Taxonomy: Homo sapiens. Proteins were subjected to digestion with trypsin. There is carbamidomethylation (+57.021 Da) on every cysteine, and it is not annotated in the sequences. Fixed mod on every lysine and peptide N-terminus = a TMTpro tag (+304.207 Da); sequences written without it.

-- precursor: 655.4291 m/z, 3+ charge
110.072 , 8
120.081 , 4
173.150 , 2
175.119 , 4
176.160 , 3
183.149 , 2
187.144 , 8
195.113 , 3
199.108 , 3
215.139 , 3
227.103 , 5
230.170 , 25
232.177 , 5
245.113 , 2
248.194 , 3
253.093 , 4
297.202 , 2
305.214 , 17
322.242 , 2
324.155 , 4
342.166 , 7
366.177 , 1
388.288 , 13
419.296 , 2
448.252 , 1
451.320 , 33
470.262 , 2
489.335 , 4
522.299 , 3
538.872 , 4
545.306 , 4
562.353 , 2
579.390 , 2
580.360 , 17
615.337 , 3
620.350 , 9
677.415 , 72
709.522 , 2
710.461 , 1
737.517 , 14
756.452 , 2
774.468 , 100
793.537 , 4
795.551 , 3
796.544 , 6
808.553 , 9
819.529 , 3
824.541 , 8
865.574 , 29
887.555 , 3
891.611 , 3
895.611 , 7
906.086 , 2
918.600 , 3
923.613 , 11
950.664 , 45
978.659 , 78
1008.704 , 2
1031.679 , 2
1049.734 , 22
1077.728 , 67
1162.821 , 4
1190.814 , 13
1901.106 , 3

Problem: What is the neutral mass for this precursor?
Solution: With 1.00728 as the proton mass, (m/z − 1.00728) × 3 = 1963.265 Da.

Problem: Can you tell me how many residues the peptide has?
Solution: Residues: 10.

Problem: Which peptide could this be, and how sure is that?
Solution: KAGLVIPPEK
How sure: 99%
Not ruled out: none found

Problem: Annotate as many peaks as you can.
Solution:
195.113,int. PP
199.108,int. PE-CO
227.103,int. PE
305.214,intact tag
324.155,int. PPE
451.320,y1+
562.353,y2-H2O+
580.360,y2+
677.415,y3+
709.522,a1+
737.517,b1+
756.452,y4-H2O+
774.468,y4+
808.553,b2+
865.574,b3+
887.555,y5+
950.664,a4+
978.659,b4+
1049.734,a5+
1077.728,b5+
1162.821,a6+
1190.814,b6+

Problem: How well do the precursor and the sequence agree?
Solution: The calculated value is m/z 655.4290, and the resulting error is +0.2 ppm.

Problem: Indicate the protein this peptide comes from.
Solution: Large ribosomal subunit protein mL45 (MRPL45, Q9BRJ2), residues 62 to 71.